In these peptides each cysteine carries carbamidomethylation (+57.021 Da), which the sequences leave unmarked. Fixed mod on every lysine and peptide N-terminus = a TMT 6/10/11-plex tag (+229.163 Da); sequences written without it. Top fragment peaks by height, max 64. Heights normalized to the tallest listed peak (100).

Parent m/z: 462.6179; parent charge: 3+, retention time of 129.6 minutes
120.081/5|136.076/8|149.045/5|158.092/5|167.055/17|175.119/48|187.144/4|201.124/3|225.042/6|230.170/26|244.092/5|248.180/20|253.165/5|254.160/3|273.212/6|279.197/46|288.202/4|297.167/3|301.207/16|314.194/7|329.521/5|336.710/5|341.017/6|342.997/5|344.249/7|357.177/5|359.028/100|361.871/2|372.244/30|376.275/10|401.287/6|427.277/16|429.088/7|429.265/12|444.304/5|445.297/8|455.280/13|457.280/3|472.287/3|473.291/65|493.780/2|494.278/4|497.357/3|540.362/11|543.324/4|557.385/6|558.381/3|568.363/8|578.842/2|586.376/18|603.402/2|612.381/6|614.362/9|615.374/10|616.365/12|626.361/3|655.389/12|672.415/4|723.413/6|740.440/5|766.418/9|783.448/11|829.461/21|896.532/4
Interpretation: AATLQDIIRR (99%)
Mods: only the fixed ones | Formula: C57[13C]4H109N18[15N]O17 | Error: -2.5 ppm | Specificity: one end was not made by the enzyme | Stretches of unproven order: I8-R9
Fragment assignments: {"b3": 473.291, "y1": 175.119, "y4++": 279.197, "b2": 372.244, "whole tag": 230.170, "b6": 829.461, "b4": 586.376, "b1": 301.207, "y3-NH3": 427.277, "b3-H2O": 455.280, "y5-NH3": 655.389, "y6-NH3": 783.448, "y4-NH3": 540.362, "a3": 445.297, "b4-H2O": 568.363, "y2-NH3": 314.194, "a2": 344.249, "y4": 557.385, "a1": 273.212, "y3": 444.304, "internal-LQD": 357.177, "internal-QD": 244.092, "y1-NH3": 158.092, "y5++": 336.710, "y5": 672.415, "y7-NH3": 896.532, "y9++": 543.324, "a4": 558.381, "y7++": 457.280}

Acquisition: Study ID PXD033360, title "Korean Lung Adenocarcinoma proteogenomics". The sample material stems from Homo sapiens. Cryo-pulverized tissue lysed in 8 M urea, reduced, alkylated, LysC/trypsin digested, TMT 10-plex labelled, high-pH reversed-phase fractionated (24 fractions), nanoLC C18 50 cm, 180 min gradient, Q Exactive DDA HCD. The enzyme used for digestion was trypsin. Spectra from Q Exactive, fragmentation method HCD.